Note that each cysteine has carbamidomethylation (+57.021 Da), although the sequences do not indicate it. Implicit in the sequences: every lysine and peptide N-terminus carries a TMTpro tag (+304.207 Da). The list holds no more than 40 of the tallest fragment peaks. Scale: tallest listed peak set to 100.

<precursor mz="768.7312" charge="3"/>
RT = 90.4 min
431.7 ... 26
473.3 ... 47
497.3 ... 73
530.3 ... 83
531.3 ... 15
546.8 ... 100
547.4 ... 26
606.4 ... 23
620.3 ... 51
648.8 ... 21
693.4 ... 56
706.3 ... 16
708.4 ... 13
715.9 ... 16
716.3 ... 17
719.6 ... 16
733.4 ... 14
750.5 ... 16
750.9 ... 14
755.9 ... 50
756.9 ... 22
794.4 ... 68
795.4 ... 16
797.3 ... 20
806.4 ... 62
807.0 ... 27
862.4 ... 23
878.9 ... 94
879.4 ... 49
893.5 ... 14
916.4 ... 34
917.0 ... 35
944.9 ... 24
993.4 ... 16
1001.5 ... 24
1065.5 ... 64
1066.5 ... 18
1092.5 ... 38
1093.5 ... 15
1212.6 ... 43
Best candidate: GPFAGQMVFGDVTYGGLQR
Est. probability: 0.99
Elemental formula: C98[13C]7H159N25[15N]2O29S | Bonds covered: 13 of 18 | From protein: Putative large multi-functional protein (KY5_0679, A0A291Q2I4) | Measured neutral mass: 2303.172 Da
Assignments: {"431.7": "b6^2", "473.3": "y4", "530.3": "y5", "531.3": "y5 iso1", "606.4": "b3", "620.3": "b9^2", "648.8": "b10^2", "693.4": "y6", "706.3": "b11^2", "716.3": "b5-18", "755.9": "b12^2", "794.4": "y7", "795.4": "y7 iso1", "806.4": "b13^2", "862.4": "b6", "878.9": "b14-18^2", "893.5": "y8", "916.4": "b15^2", "944.9": "b16^2", "993.4": "b7", "1001.5": "b17^2", "1065.5": "y10 or b18^2", "1092.5": "b8", "1093.5": "b8 iso1", "1212.6": "y11"}

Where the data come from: The sample is from Streptomyces formicae. The sample: material: whole-cell biomass; medium: SFM agar; time: 5 days growth. Digestion protease: trypsin. Which instrument and fragmentation? Orbitrap Eclipse and CID. MS2 resolution: low (0.5 m/z tolerance).